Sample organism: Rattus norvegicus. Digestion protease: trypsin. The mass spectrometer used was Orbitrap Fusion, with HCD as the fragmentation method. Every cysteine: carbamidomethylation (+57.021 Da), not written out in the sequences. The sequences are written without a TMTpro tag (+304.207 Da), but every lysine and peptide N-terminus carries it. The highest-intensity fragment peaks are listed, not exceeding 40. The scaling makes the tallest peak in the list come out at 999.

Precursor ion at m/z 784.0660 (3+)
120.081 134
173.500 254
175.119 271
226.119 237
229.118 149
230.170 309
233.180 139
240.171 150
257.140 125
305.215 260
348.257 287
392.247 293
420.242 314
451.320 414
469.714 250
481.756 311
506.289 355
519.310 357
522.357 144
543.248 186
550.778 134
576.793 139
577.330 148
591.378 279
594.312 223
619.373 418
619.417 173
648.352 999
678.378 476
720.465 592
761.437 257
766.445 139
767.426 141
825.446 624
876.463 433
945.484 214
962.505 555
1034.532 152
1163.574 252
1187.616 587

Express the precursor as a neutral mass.
M = (m/z − 1.00728) × 3 = 2349.176 Da.

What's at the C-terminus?
Arginine, symbol R.

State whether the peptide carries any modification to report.
None to report.

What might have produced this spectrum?
DVELDSAEPQHFTTTVTR
Certainty: 0.99

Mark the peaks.
y1 = 175.119, y5 = 577.330, y6 = 678.378, y7 = 825.446, y8 = 962.505, y8(2+) = 481.756, y10 = 1187.616, y10(2+) = 594.312, b1 = 420.242, b2 = 519.310, b3 = 648.352, b4 = 761.437, b5 = 876.463, b7 = 1034.532, b8 = 1163.574, b6-H2O = 945.484, a1 = 392.247, internal PQ = 226.119, internal VE = 229.118, Imm-F = 120.081, whole tag = 305.215

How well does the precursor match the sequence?
The calculated m/z is 784.0664, so the error is -0.5 ppm.

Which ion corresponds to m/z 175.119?
m/z 175.119 is labelled y1, which refers to the last residue (R), charge 1+.